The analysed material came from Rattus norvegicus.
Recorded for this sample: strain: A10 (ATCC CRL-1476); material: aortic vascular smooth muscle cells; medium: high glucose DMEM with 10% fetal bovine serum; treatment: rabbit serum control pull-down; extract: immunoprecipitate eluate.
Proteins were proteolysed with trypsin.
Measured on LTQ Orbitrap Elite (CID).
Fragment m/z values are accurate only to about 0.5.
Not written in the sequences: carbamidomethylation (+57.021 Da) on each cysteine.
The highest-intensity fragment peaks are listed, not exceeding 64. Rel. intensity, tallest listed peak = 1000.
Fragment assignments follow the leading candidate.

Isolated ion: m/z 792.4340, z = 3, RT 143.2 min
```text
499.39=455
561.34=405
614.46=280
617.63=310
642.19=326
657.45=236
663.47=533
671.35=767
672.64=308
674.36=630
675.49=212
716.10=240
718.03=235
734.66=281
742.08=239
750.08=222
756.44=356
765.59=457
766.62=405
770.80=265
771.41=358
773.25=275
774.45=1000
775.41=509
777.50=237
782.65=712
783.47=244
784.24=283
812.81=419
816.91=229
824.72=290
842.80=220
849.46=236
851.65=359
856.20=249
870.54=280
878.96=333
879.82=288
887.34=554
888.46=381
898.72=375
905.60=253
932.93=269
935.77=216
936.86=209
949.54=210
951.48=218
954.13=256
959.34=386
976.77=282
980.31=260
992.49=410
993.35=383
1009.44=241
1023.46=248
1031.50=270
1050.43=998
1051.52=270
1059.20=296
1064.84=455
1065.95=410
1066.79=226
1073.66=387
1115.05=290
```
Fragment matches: none made
Assignment: unidentified
Observed mass: 2374.280 Da